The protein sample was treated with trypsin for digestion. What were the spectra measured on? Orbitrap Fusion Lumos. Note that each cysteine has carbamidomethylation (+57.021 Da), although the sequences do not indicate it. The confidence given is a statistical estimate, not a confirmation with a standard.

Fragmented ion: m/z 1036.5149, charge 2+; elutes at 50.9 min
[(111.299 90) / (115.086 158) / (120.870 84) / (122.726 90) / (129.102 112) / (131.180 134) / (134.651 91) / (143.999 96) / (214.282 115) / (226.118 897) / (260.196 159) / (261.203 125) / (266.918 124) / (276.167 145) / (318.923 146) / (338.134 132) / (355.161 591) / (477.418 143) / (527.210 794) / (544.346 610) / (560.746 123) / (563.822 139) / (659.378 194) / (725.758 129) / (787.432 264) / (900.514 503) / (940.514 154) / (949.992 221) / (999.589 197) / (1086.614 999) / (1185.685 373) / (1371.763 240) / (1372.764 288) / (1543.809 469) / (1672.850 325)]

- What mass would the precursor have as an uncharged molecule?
  That works out to 2071.015 Da: (m/z − 1.00728) × 2.

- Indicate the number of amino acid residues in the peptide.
  19 amino acid residues.

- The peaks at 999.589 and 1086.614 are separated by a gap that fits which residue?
  The spacing of 87.025 matches serine (S), whose residue mass is 87.032.

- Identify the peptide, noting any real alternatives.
  SSPQEGDWVSVLQDGNILK (0.99)

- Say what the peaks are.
  y2 260.196
y5 544.346
y6 659.378
y7 787.432
y8 900.514
y9 999.589
y10 1086.614
y11 1185.685
y12 1371.763
y14 1543.809
y15 1672.850
y1-H2O 129.102
internal PQ 226.118
internal PQE 355.161
internal PQEGD 527.210
y12 isotope 1372.764

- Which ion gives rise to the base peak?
  The peak at m/z 1086.614 is y10: the last 10 residues (SVLQDGNILK), charge 1+.

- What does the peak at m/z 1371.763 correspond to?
  m/z 1371.763 represents y12, namely the last 12 residues (WVSVLQDGNILK), charge 1+.